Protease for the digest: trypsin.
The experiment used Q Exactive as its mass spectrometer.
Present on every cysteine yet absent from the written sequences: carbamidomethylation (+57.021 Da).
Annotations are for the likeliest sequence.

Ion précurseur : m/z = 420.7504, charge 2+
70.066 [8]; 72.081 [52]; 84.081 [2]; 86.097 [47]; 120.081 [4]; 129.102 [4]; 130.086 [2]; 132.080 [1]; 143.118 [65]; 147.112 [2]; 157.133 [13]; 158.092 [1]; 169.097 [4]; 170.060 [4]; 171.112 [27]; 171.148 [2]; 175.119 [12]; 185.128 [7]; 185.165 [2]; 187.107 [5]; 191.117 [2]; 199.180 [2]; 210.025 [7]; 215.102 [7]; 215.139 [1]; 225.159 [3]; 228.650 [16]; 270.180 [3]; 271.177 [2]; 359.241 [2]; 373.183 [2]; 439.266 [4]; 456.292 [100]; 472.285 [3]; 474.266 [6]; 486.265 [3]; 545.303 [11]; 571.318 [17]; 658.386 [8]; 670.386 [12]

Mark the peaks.
- 175.119: y1 +R
- 359.241: y3 +AL
- 456.292: y4 +P
- 228.650: y4++
- 571.318: y5 +D
- 670.386: y6 +V
- 171.112: b2 +GL
- 270.180: b3 +V
- 158.092: y1-NH3
- 271.177: y2-NH3
- 439.266: y4-NH3
- 143.118: a2
- 157.133: int AL-CO
- 169.097: int PA
- 185.128: int AL
- 187.107: int VD-CO
- 215.102: int VD
- 70.066: Imm-P
- 72.081: Imm-V
- 86.097: Imm-L/I

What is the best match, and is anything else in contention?
GLVDPALR, probability 99%

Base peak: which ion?
m/z 456.292 is due to y4, that is, the last 4 residues (PALR), charge 1+.

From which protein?
Dimethylallyltranstransferase (RAM_07705, A0A9R0U6X8), residues 22 to 29.

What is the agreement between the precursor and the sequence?
Compared with the calculated m/z (420.7505), the error amounts to -0.3 ppm.